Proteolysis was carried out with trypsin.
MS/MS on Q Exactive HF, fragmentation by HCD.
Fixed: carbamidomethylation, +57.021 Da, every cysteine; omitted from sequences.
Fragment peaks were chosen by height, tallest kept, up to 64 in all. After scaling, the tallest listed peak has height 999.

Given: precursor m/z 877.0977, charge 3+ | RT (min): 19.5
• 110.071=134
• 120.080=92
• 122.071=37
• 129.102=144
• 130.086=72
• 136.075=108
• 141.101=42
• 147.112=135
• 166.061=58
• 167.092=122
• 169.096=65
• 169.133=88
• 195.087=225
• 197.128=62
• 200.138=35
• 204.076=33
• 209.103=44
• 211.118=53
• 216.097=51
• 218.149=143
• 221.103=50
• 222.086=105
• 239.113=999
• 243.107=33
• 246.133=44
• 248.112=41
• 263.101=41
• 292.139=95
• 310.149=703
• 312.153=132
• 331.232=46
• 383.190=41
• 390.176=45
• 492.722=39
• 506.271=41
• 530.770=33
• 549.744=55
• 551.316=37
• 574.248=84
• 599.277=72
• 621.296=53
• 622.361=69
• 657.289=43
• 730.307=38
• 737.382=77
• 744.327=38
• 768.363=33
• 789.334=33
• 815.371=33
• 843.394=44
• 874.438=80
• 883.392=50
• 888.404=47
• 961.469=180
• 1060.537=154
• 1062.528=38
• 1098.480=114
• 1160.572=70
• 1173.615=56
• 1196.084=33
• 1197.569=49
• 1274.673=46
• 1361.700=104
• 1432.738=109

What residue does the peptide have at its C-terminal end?
K (lysine).

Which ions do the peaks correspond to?
110.07 = imm H, 120.08 = imm F, 129.10 = y1-H2O, 130.09 = y1-NH3, 136.08 = imm Y, 141.10 = AP-CO internal, 147.11 = y1, 169.10 = AP internal, 169.13 = PV-CO internal, 197.13 = PV internal, 200.14 = y2-H2O, 209.10 = HA internal, 211.12 = a2, 216.10 = TN internal, 218.15 = y2, 221.10 = b2-H2O, 239.11 = b2, 263.10 = DF internal, 292.14 = b3-H2O, 310.15 = b3, 312.15 = PVD internal, 331.23 = y3, 383.19 = APVD internal, 492.72 = b9 2+, 506.27 = b5, 530.77 = y10 2+, 549.74 = b10 2+, 551.32 = y5, 574.25 = PVDFD internal, 599.28 = b11 2+, 621.30 = b6, 737.38 = y7, 768.36 = b7, 874.44 = y8, 883.39 = b8, 961.47 = y9, 1060.54 = y10, 1098.48 = b10, 1160.57 = y22 2+, 1173.62 = y11, 1196.08 = y23 2+, 1274.67 = y12, 1361.70 = y13, 1432.74 = y14

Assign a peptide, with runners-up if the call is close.
THAPVDFDTNVASTIVSHDAGYIAK
Estimated confidence: 99%
Other candidates: n/a

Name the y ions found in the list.
y1, y2, y3, y5, y7, y8, y9, y10, y11, y12, y13, y14, y22 and y23.